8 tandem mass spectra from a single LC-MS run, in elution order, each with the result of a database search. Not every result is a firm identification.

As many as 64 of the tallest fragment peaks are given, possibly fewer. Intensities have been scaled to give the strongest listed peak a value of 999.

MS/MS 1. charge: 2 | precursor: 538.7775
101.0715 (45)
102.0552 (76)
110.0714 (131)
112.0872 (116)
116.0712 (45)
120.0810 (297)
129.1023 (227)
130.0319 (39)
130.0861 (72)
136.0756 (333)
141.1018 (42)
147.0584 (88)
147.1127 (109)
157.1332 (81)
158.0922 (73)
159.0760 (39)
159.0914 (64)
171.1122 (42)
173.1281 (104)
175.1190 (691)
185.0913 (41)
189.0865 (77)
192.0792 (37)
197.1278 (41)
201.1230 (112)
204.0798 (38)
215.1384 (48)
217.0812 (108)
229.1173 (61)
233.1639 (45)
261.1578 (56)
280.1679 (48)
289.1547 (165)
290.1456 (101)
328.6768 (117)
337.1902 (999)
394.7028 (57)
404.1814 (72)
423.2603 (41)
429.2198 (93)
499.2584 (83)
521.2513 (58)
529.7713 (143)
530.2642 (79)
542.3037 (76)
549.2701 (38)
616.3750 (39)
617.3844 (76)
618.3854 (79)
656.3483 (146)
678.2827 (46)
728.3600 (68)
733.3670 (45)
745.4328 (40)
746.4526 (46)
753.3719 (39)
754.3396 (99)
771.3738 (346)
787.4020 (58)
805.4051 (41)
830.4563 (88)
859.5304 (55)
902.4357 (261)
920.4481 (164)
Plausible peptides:
* (+27.99)-FIDNLRDR (confidence 75%)
* none of these (confidence 25%)
Precursor neutral mass: 1075.540 Da
Ion assignments:
| m/z | ion |
|---|---|
| 112.0872 | R-NH3 immonium |
| 120.0810 | F immonium |
| 158.0922 | y(1)-NH3 |
| 175.1190 | y(1) |
| 201.1230 | internal-ID-CO |
| 229.1173 | internal-ID |
| 261.1578 | a(2) |
| 280.1679 | y(4)++ |
| 289.1547 | b(2) |
| 290.1456 | y(2) |
| 328.6768 | y(5)-NH3++ |
| 337.1902 | y(5)++ |
| 394.7028 | y(6)++ |
| 404.1814 | b(3) |
| 429.2198 | y(3)-NH3 |
| 499.2584 | internal-DNLR |
| 529.7713 | parent-H2O++ |
| 530.2642 | parent-NH3++ |
| 542.3037 | y(4)-NH3 |
| 656.3483 | y(5)-NH3 |
| 771.3738 | y(6)-NH3 |
| 787.4020 | b(6) |
| 902.4357 | b(7) |

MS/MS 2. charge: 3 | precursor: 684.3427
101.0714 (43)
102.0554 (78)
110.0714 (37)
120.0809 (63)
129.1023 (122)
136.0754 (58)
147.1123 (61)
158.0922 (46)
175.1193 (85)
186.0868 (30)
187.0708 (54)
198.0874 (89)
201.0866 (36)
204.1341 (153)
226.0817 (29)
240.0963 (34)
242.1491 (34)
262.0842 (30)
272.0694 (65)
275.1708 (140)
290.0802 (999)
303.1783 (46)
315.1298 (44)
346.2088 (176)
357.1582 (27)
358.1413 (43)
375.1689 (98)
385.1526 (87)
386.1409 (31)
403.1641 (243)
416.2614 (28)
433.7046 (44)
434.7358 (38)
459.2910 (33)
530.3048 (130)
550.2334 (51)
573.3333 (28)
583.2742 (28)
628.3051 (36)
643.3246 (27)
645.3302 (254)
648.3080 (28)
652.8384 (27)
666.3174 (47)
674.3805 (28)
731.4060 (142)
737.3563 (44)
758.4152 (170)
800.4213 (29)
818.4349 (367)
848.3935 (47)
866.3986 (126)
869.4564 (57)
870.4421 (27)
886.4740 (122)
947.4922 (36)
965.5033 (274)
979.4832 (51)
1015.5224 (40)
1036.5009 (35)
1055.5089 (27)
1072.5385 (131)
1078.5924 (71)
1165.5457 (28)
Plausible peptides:
* KHADS(+27.99)VAELGEQIDNLQR (confidence 40%)
* (+27.99)-KHADSVAELGEQIDNLQR (confidence 30%)
* none of these (confidence 30%)
Too few site-determining ions to place the modification firmly.
Precursor neutral mass: 2050.006 Da
Ion assignments (first sequence):
| m/z | ion |
|---|---|
| 101.0714 | Q immonium |
| 102.0554 | E immonium |
| 110.0714 | H immonium |
| 158.0922 | y(1)-NH3 |
| 175.1193 | y(1) |
| 303.1783 | y(2) |
| 315.1298 | internal-GEQ |
| 416.2614 | y(3) |
| 433.7046 | b(8)++ |
| 434.7358 | y(7)-H2O++ |
| 530.3048 | y(4) |
| 583.2742 | b(11)++ |
| 628.3051 | y(5)-NH3 |
| 645.3302 | y(5) |
| 648.3080 | b(6)-H2O |
| 666.3174 | b(6) |
| 737.3563 | b(7) |
| 758.4152 | y(6) |
| 848.3935 | b(8)-H2O |
| 866.3986 | b(8) |
| 869.4564 | y(7)-NH3 |
| 886.4740 | y(7) |
| 979.4832 | b(9) |
| 1015.5224 | y(8) |
| 1036.5009 | b(10) |
| 1055.5089 | y(9)-NH3 |
| 1072.5385 | y(9) |
| 1165.5457 | b(11) |

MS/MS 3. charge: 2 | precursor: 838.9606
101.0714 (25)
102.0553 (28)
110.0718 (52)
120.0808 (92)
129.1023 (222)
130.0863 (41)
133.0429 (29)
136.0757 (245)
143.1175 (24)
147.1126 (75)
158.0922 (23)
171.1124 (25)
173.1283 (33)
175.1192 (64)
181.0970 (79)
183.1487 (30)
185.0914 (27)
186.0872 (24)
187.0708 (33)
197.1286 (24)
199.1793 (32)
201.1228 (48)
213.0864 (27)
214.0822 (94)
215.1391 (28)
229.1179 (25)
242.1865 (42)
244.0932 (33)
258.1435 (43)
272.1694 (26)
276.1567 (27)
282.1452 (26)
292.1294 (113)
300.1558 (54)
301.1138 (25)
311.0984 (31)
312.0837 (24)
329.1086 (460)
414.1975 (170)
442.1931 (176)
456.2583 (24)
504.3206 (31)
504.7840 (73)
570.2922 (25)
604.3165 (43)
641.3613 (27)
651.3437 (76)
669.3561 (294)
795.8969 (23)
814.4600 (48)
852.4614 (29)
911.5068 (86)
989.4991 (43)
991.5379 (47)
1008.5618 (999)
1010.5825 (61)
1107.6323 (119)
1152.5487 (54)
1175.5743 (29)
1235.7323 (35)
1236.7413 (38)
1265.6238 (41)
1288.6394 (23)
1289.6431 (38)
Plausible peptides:
* (+27.99)-GQDIKVPPPLPQFGR (confidence 85%)
* none of these (confidence 15%)
Chemical formula: C77H121N21O21
Intensity explained: 66%
Bonds covered: 9 of 14
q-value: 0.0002
Taxon: Mus musculus
Precursor neutral mass: 1675.907 Da
Ion assignments:
| m/z | ion |
|---|---|
| 101.0714 | Q immonium |
| 120.0808 | F immonium |
| 158.0922 | y(1)-NH3 |
| 175.1192 | y(1) |
| 186.0872 | a(2) |
| 197.1286 | internal-VP |
| 201.1228 | internal-DI-CO |
| 214.0822 | b(2) |
| 229.1179 | internal-DI |
| 242.1865 | internal-IK |
| 244.0932 | internal-QD |
| 301.1138 | a(3) |
| 311.0984 | b(3)-H2O |
| 312.0837 | b(3)-NH3 |
| 329.1086 | b(3) |
| 414.1975 | a(4) |
| 442.1931 | b(4) |
| 456.2583 | y(8)++ |
| 504.7840 | y(9)++ |
| 570.2922 | b(5) |
| 604.3165 | y(5) |
| 641.3613 | a(6) |
| 651.3437 | b(6)-H2O |
| 669.3561 | b(6) |
| 814.4600 | y(7) |
| 911.5068 | y(8) |
| 991.5379 | y(9)-NH3 |
| 1008.5618 | y(9) |
| 1107.6323 | y(10) |
| 1235.7323 | y(11) |
| 1236.7413 | y(11) isotope |

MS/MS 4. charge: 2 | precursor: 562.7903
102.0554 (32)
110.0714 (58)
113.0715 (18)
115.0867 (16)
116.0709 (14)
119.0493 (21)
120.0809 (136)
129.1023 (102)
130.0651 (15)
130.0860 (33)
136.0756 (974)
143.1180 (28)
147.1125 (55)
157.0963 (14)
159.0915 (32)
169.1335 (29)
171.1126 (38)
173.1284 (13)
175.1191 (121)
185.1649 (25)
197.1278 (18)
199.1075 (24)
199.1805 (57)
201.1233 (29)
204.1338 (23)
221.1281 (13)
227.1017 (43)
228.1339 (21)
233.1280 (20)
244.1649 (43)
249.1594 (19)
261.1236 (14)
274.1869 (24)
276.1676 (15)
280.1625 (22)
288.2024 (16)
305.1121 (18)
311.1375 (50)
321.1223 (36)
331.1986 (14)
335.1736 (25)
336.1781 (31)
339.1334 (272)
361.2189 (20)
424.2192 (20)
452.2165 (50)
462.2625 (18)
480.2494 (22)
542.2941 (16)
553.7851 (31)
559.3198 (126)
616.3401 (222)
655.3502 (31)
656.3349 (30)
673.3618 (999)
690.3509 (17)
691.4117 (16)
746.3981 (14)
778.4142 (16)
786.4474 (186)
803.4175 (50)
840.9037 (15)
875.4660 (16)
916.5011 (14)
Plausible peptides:
* (+27.99)-FYLGGPTSVR (confidence 85%)
* none of these (confidence 15%)
Chemical formula: C52H77N13O15
Intensity explained: 77%
Bonds covered: 8 of 9
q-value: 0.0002
Taxon: Mus musculus
Precursor neutral mass: 1123.566 Da
Ion assignments:
| m/z | ion |
|---|---|
| 120.0809 | F immonium |
| 136.0756 | Y immonium |
| 143.1180 | internal-LG-CO |
| 171.1126 | internal-LG |
| 175.1191 | y(1) |
| 199.1075 | internal-PT |
| 228.1339 | internal-LGG |
| 274.1869 | y(2) |
| 280.1625 | y(5)++ |
| 311.1375 | a(2) |
| 321.1223 | b(2)-H2O |
| 339.1334 | b(2) |
| 361.2189 | y(3) |
| 424.2192 | a(3) |
| 452.2165 | b(3) |
| 462.2625 | y(4) |
| 542.2941 | y(5)-NH3 |
| 553.7851 | parent-H2O++ |
| 559.3198 | y(5) |
| 616.3401 | y(6) |
| 655.3502 | y(7)-H2O |
| 656.3349 | y(7)-NH3 |
| 673.3618 | y(7) |
| 786.4474 | y(8) |

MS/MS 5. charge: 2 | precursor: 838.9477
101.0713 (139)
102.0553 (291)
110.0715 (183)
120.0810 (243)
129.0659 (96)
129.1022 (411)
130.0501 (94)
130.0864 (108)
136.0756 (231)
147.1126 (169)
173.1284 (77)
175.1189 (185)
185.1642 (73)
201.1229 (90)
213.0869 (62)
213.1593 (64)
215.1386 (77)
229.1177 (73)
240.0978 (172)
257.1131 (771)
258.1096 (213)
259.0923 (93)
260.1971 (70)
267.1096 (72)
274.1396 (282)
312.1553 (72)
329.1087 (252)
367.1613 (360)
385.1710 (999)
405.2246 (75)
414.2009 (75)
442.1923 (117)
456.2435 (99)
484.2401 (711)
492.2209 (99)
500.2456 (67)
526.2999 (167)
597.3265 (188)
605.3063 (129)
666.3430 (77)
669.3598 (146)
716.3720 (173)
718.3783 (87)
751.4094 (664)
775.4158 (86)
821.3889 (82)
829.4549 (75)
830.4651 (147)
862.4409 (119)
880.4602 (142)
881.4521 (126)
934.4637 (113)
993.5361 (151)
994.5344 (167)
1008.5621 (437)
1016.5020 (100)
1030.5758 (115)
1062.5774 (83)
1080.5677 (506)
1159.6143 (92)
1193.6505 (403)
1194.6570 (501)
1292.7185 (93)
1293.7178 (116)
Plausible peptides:
* (+27.99)-VEQVLSLEPQHELK (confidence 85%)
* none of these (confidence 15%)
Chemical formula: C74H121N19O25
Intensity explained: 70%
Bonds covered: 11 of 13
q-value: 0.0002
Taxon: Mus musculus
Precursor neutral mass: 1675.881 Da
Ion assignments:
| m/z | ion |
|---|---|
| 101.0713 | Q immonium |
| 102.0553 | E immonium |
| 110.0715 | H immonium |
| 129.1022 | y(1)-H2O |
| 130.0864 | y(1)-NH3 |
| 147.1126 | y(1) |
| 173.1284 | internal-LS-CO |
| 185.1642 | internal-VL-CO |
| 201.1229 | internal-LS |
| 213.1593 | internal-VL |
| 229.1177 | a(2) |
| 240.0978 | internal-EQ-H2O |
| 257.1131 | b(2) |
| 258.1096 | internal-EQ |
| 260.1971 | y(2) |
| 267.1096 | internal-HE |
| 367.1613 | b(3)-H2O |
| 385.1710 | b(3) |
| 456.2435 | a(4) |
| 484.2401 | b(4) |
| 492.2209 | internal-EPQH |
| 526.2999 | y(4) |
| 597.3265 | b(5) |
| 605.3063 | internal-PQHEL |
| 666.3430 | b(6)-H2O |
| 751.4094 | y(6) |
| 775.4158 | y(13)++ |
| 862.4409 | y(7)-H2O |
| 880.4602 | y(7) |
| 993.5361 | y(8) |
| 994.5344 | y(8) isotope |
| 1080.5677 | y(9) |
| 1193.6505 | y(10) |
| 1194.6570 | y(10) isotope |
| 1292.7185 | y(11) |
| 1293.7178 | y(11) isotope |

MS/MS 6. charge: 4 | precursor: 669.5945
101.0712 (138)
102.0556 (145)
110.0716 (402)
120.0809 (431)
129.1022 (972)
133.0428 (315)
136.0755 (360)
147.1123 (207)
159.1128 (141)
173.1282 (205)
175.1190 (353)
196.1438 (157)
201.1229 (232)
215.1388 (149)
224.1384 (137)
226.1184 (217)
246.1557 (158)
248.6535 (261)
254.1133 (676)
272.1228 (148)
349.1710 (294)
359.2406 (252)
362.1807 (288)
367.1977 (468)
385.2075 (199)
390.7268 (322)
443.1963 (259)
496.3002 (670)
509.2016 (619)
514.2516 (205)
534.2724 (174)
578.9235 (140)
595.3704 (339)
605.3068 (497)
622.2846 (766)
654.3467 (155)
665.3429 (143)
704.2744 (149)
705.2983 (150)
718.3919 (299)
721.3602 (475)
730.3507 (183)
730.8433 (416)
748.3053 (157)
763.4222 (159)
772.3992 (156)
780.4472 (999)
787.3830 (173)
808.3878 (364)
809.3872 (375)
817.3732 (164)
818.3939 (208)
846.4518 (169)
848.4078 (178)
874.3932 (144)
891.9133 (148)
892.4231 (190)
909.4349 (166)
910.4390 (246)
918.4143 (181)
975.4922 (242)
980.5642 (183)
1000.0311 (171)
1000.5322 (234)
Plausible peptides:
* (+27.99)-DKLEYFEERPFAAASIGQVHLAR (confidence 85%)
* none of these (confidence 15%)
Chemical formula: C121H183N33O36
Intensity explained: 43%
Bonds covered: 12 of 22
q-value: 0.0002
Taxon: Mus musculus
Precursor neutral mass: 2674.349 Da
Ion assignments:
| m/z | ion |
|---|---|
| 101.0712 | Q immonium |
| 102.0556 | E immonium |
| 110.0716 | H immonium |
| 120.0809 | F immonium |
| 136.0755 | Y immonium |
| 175.1190 | y(1) |
| 246.1557 | y(2) |
| 248.6535 | y(4)++ |
| 254.1133 | b(2)-H2O |
| 272.1228 | b(2) |
| 359.2406 | y(3) |
| 367.1977 | b(3)-H2O |
| 385.2075 | b(3) |
| 390.7268 | y(7)++ |
| 496.3002 | y(4) |
| 514.2516 | b(4) |
| 595.3704 | y(5) |
| 665.3429 | parent-NH3++++ |
| 763.4222 | y(7)-NH3 |
| 780.4472 | y(7) |
| 848.4078 | b(14)++ |
| 891.9133 | b(15)++ |
| 892.4231 | b(15)++ isotope |
| 980.5642 | y(9) |
| 1000.0311 | y(18)++ |
| 1000.5322 | y(18)++ isotope |

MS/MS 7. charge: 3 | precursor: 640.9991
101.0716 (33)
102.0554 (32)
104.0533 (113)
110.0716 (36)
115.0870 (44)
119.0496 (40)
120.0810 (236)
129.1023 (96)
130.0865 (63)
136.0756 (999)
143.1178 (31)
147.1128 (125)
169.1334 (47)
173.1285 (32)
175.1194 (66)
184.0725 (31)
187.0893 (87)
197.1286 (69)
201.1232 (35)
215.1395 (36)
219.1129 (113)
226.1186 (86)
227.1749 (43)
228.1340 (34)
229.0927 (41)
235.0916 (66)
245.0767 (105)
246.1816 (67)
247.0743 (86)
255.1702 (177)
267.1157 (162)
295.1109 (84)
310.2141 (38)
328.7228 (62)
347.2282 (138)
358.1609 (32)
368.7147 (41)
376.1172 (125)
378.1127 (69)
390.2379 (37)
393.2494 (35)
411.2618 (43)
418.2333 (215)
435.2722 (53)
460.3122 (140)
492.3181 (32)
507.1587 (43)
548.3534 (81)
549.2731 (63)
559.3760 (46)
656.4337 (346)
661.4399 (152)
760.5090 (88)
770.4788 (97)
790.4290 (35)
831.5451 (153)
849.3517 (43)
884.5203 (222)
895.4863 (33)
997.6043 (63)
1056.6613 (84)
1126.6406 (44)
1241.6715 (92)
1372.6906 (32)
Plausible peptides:
* (+27.99)-ILYMMDEINNPVLTVK (confidence 85%)
* none of these (confidence 15%)
Chemical formula: C86H141N19O26S2
Intensity explained: 72%
Bonds covered: 14 of 15
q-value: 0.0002
Precursor neutral mass: 1919.975 Da
Ion assignments:
| m/z | ion |
|---|---|
| 102.0554 | E immonium |
| 104.0533 | M immonium |
| 129.1023 | y(1)-H2O |
| 130.0865 | y(1)-NH3 |
| 136.0756 | Y immonium |
| 147.1128 | y(1) |
| 169.1334 | internal-PV-CO |
| 173.1285 | internal-TV-CO |
| 197.1286 | internal-PV |
| 201.1232 | internal-TV |
| 215.1395 | internal-LT |
| 227.1749 | a(2) |
| 228.1340 | internal-IN |
| 229.0927 | internal-NN |
| 245.0767 | internal-DE |
| 246.1816 | y(2) |
| 247.0743 | internal-MD |
| 255.1702 | b(2) |
| 267.1157 | internal-YM-CO |
| 295.1109 | internal-YM |
| 310.2141 | internal-PVL |
| 328.7228 | y(6)++ |
| 347.2282 | y(3) |
| 358.1609 | internal-DEI |
| 376.1172 | internal-MDE |
| 378.1127 | internal-MMD |
| 390.2379 | a(3) |
| 411.2618 | internal-PVLT |
| 418.2333 | b(3) |
| 460.3122 | y(4) |
| 507.1587 | internal-MMDE |
| 549.2731 | b(4) |
| 559.3760 | y(5) |
| 656.4337 | y(6) |
| 770.4788 | y(7) |
| 884.5203 | y(8) |
| 997.6043 | y(9) |
| 1126.6406 | y(10) |
| 1241.6715 | y(11) |

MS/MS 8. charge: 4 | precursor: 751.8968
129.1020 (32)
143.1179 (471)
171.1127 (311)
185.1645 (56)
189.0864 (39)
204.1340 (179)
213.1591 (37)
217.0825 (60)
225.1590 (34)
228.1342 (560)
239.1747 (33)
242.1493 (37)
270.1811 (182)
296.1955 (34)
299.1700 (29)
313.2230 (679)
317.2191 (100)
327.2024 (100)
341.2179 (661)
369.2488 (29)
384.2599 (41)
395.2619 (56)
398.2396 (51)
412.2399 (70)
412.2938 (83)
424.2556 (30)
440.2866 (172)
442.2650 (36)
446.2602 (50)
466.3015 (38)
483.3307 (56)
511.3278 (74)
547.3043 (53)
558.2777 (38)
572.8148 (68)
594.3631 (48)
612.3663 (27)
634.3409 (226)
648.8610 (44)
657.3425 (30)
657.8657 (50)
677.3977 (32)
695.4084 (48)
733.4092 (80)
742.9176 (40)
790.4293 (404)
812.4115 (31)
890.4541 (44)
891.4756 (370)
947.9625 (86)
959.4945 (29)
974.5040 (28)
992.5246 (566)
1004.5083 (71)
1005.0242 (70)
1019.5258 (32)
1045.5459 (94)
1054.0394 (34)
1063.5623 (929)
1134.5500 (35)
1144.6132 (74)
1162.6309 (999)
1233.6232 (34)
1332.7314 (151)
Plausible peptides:
* SEVELVQIVIDGVNYLVDC(+57.02)EK(+57.02)KLER (confidence 15%)
* SEVELVQIVIDGVNYLVDC(+57.02)EKK(+57.02)LER (confidence 15%)
* none of these (confidence 70%)
Too few site-determining ions to place the modification firmly.
Precursor neutral mass: 3003.558 Da
Ion assignments (first sequence):
| m/z | ion |
|---|---|
| 189.0864 | a(2) |
| 217.0825 | b(2) |
| 558.2777 | b(5) |
| 657.3425 | b(6) |
| 812.4115 | y(12)++ |
| 890.4541 | y(14)++ |
| 947.9625 | y(15)++ |
| 1004.5083 | y(16)++ |
| 1019.5258 | y(7) |
| 1045.5459 | y(17)-NH3++ |
| 1054.0394 | y(17)++ |
| 1134.5500 | y(8) |
| 1233.6232 | y(9) |

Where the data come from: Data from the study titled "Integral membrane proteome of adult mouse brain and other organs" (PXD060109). The origin of the sample is Mus musculus. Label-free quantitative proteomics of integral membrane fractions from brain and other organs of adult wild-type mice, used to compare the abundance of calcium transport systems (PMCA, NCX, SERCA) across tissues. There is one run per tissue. Sample conditions: genotype: wild type; material: skeletal muscle; extract: integral membrane fraction (carbonate-extracted); time: adult. Protease for the digest: trypsin.